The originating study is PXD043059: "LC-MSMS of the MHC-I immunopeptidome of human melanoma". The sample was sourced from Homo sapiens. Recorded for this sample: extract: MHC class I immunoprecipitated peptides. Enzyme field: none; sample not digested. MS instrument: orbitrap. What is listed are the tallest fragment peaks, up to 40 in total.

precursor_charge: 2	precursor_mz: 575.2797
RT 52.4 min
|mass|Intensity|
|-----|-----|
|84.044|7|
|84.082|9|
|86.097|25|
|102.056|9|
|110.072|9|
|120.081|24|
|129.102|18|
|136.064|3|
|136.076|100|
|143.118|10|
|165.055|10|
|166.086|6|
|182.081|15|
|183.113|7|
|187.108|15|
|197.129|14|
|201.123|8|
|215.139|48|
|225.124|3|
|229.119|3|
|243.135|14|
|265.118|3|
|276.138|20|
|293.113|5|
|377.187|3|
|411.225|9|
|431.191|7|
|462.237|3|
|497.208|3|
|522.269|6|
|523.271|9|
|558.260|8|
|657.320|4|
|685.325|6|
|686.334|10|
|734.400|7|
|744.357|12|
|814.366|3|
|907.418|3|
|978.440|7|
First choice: ELYSVM(+15.99)KTY
Certainty: 0.99
Mods: oxidation on M6; Monoisotopic mass: 1148.5424 Da; Precursor mass error: +2.2 ppm; Intensity explained: 65%; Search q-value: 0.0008; Observed mass: 1148.545 Da; Order taken from the database: E1-L2, K7-T8
What each peak is: 84.044: imm(E-18), 84.082: imm(K-17), 86.097: imm(L/I), 102.056: a1, 136.076: imm(Y), 182.081: y1, 187.108: int. SV, 215.139: a2, 225.124: b2-18, 243.135: b2, 265.118: y2-18, 276.138: int. M(+15.99)K, 377.187: int. M(+15.99)KT, 411.225: y3, 462.237: int. SVM(+15.99)K, 497.208: int. YSVM(+15.99), 558.260: y4, 657.320: y5, 744.357: y6, 907.418: y7